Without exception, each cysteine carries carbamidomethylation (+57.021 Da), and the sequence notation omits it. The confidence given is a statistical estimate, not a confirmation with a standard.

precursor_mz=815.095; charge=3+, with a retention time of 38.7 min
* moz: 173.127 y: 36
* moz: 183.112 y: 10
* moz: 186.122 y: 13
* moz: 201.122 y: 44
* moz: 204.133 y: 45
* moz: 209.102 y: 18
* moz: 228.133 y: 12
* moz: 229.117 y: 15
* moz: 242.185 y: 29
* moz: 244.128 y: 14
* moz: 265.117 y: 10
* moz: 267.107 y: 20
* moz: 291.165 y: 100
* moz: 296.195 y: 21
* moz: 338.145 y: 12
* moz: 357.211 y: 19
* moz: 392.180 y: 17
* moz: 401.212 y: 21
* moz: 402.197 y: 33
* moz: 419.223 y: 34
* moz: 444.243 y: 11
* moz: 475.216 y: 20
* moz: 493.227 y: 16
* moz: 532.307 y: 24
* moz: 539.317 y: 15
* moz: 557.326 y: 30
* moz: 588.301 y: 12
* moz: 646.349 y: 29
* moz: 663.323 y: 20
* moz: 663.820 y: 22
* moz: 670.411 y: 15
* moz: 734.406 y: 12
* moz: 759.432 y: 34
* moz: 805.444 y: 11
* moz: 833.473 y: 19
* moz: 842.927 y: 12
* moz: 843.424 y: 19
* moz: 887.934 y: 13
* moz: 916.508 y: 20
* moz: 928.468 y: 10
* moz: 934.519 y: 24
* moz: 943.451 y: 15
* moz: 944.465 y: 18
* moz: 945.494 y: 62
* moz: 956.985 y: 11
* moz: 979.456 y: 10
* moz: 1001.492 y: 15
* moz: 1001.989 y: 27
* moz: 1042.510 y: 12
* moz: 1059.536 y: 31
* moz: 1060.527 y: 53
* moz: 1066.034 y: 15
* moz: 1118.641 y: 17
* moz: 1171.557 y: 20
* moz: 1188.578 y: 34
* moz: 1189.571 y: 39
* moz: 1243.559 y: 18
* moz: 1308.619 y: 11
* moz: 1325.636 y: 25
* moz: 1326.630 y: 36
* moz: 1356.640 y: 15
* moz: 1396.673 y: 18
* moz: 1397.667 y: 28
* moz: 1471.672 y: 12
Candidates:
1) LSLKDLYTIAHENGELNLQSGK	0.99
PTMs: none
Formula: C107H175N29O36
Calculated monoisotopic mass: 2442.2755 Da
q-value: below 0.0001
Source protein: Xylose isomerase (xylA, A5FID3)
Position in protein: 408-429
Species: Flavobacterium johnsoniae
Observed mass: 2442.263 Da
Order not fixed by the main ion series: L1-S2, L3-K4, G14-E15, G21-K22
Interpreted peaks:
* moz: 173.127 y: 36 id: a2
* moz: 183.112 y: 10 id: b2-H2O
* moz: 186.122 y: 13 id: y2-H2O
* moz: 201.122 y: 44 id: b2
* moz: 204.133 y: 45 id: y2
* moz: 209.102 y: 18 id: internal AH
* moz: 228.133 y: 12 id: internal LN
* moz: 229.117 y: 15 id: internal DL
* moz: 242.185 y: 29 id: internal LK
* moz: 244.128 y: 14 id: internal KD
* moz: 265.117 y: 10 id: internal YT
* moz: 267.107 y: 20 id: internal HE
* moz: 291.165 y: 100 id: y3
* moz: 296.195 y: 21 id: b3-H2O
* moz: 338.145 y: 12 id: internal AHE
* moz: 357.211 y: 19 id: internal LKD
* moz: 392.180 y: 17 id: internal DLY
* moz: 401.212 y: 21 id: y4-H2O
* moz: 402.197 y: 33 id: y4-NH3
* moz: 419.223 y: 34 id: y4
* moz: 444.243 y: 11 id: internal SLKD
* moz: 475.216 y: 20 id: ?
* moz: 493.227 y: 16 id: internal DLYT
* moz: 532.307 y: 24 id: y5
* moz: 539.317 y: 15 id: b5-H2O
* moz: 557.326 y: 30 id: b5
* moz: 588.301 y: 12 id: ?
* moz: 646.349 y: 29 id: y6
* moz: 663.323 y: 20 id: y12(2+)
* moz: 663.820 y: 22 id: y12(2+)+i
* moz: 670.411 y: 15 id: b6
* moz: 734.406 y: 12 id: ?
* moz: 759.432 y: 34 id: y7
* moz: 805.444 y: 11 id: ?
* moz: 833.473 y: 19 id: b7
* moz: 842.927 y: 12 id: b15(2+)
* moz: 843.424 y: 19 id: b15(2+)+i
* moz: 887.934 y: 13 id: ?
* moz: 916.508 y: 20 id: b8-H2O
* moz: 928.468 y: 10 id: y9-NH3
* moz: 934.519 y: 24 id: b8
* moz: 943.451 y: 15 id: ?
* moz: 944.465 y: 18 id: ?
* moz: 945.494 y: 62 id: y9
* moz: 956.985 y: 11 id: ?
* moz: 979.456 y: 10 id: ?
* moz: 1001.492 y: 15 id: y18(2+)
* moz: 1001.989 y: 27 id: y18(2+)+i
* moz: 1042.510 y: 12 id: y10-NH3
* moz: 1059.536 y: 31 id: y10
* moz: 1060.527 y: 53 id: ?
* moz: 1066.034 y: 15 id: ?
* moz: 1118.641 y: 17 id: b10
* moz: 1171.557 y: 20 id: y11-NH3
* moz: 1188.578 y: 34 id: y11
* moz: 1189.571 y: 39 id: y11+i
* moz: 1243.559 y: 18 id: ?
* moz: 1308.619 y: 11 id: y12-NH3
* moz: 1325.636 y: 25 id: y12
* moz: 1326.630 y: 36 id: y12+i
* moz: 1356.640 y: 15 id: ?
* moz: 1396.673 y: 18 id: y13
* moz: 1397.667 y: 28 id: y13+i
* moz: 1471.672 y: 12 id: ?

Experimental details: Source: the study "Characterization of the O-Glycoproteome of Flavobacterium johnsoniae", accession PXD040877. The sample was obtained from Flavobacterium johnsoniae UW101. Conditions of this sample: strain: UW101; material: soluble fraction; extract: SDS-PAGE gel bands, trypsin digest. The protein sample was treated with trypsin for digestion. Instrument for these spectra: Orbitrap Fusion Lumos.